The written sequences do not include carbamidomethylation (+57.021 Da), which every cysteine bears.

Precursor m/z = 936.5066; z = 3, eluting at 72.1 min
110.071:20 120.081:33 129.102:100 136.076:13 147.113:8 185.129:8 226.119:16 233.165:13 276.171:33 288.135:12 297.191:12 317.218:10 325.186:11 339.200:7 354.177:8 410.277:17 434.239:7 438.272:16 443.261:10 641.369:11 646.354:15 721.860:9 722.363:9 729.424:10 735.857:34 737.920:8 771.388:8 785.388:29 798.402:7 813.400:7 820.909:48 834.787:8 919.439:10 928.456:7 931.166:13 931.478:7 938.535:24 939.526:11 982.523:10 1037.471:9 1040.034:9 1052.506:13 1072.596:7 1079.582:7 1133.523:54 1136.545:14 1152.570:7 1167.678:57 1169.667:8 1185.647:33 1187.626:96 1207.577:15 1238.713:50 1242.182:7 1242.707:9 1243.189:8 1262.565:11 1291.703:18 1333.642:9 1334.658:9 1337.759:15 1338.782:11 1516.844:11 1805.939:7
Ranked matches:
  ASFKPAEDLCTLHVAPILDNQAVAVK (strong)
Mods: only the fixed ones
Error: +10.4 ppm
Bond coverage: 10 of 25
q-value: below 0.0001
Protein match: Podocalyxin (Podxl, Q9R0M4)
Residues: 331-356
Taxon: Mus musculus
Stretches of unproven order: A1-F3, P5-L12, P16-L18, N20-V23, A24-V25
What each peak is:
110.071 20 immonium H
120.081 33 immonium F
129.102 100 y1-18
136.076 13 ?
147.113 8 y1
185.129 8 ?
226.119 16 ?
233.165 13 ?
276.171 33 FK internal
288.135 12 b3-18
297.191 12 KPA internal
317.218 10 y3
325.186 11 ?
339.200 7 ?
354.177 8 ?
410.277 17 ?
434.239 7 b4
438.272 16 ?
443.261 10 ?
641.369 11 ?
646.354 15 ?
721.860 9 ?
722.363 9 ?
729.424 10 y7
735.857 34 b13^2
737.920 8 y14^2
771.388 8 ?
785.388 29 b14^2
798.402 7 ?
813.400 7 ?
820.909 48 b15^2
834.787 8 y23^3
919.439 10 ?
928.456 7 ?
931.166 13 ?
931.478 7 ?
938.535 24 ?
939.526 11 y9-18
982.523 10 b18^2
1037.471 9 ?
1040.034 9 b19^2
1052.506 13 ?
1072.596 7 ?
1079.582 7 ?
1133.523 54 ?
1136.545 14 ?
1152.570 7 b21-17^2
1167.678 57 y11
1169.667 8 ?
1185.647 33 ?
1187.626 96 y22^2
1207.577 15 ?
1238.713 50 y12
1242.182 7 ?
1242.707 9 ?
1243.189 8 ?
1262.565 11 ?
1291.703 18 ?
1333.642 9 b12
1334.658 9 ?
1337.759 15 ?
1338.782 11 ?
1516.844 11 ?
1805.939 7 ?

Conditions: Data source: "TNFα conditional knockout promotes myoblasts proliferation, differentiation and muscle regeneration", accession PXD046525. The sample originates from Mus musculus. Experimental condition: material: primary myoblasts; genotype: floxed control (Tnf flox); time: 2 days differentiation; extract: nuclear protein fraction. For digestion, trypsin was used. The instrument in this experiment was Orbitrap Exploris 480; ions were fragmented by HCD.